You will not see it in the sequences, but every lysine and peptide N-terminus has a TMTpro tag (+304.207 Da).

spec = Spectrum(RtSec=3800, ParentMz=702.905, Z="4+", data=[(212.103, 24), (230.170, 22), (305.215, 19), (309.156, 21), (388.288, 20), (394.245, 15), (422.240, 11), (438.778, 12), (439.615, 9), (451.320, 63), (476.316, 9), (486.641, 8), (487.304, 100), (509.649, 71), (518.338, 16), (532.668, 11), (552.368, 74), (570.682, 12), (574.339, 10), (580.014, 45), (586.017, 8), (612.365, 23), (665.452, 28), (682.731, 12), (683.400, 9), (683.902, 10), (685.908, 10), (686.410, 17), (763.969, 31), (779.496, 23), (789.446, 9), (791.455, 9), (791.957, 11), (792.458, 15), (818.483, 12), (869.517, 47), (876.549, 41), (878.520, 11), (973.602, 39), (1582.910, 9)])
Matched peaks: 451.320: y1 +K, 552.368: y2 +T, 665.452: y3 +L, 779.496: y4 +N, 876.549: y5 +P, 438.778: y5++, 973.602: y6 +P, 487.304: y6++, 518.338: b2 +GR, 486.641: b8+++, 683.902: y10-H3PO4++, 763.969: b9-H3PO4++, 869.517: b11-H3PO4++, 212.103: int PN, 309.156: int PNP, 422.240: int PPNL, 305.215: intact tag
Candidate: GRPPAEKLS(+79.97)PNPPNLTK
How sure: near certain, 99%
Could also be: none in contention
Molecular formula: C104[13C]21H210N27[15N]6O36P; Calculated monoisotopic mass: 2807.5881 Da; Intensity explained: 60%; Cleavages seen: 8 of 16; Order not fixed by the main ion series: G1-R2, P3-L8, S9-N11

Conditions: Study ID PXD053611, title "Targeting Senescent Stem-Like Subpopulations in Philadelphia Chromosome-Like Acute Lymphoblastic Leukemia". Origin (species): Mus musculus. Recorded for this sample: run type: fraction series; material: leukemia cells from xenograft; health: CRLF2-rearranged Ph-like B-cell acute lymphoblastic leukemia; treatment: ruxolitinib in vivo; extract: TiO2 phosphopeptide enrichment; mixed channels: ruxolitinib 0, 3, 7, 28, 56 days in two xenograft models; fraction: 9. Peptides were generated by digestion with trypsin. Run on Q Exactive HF, fragmented with HCD.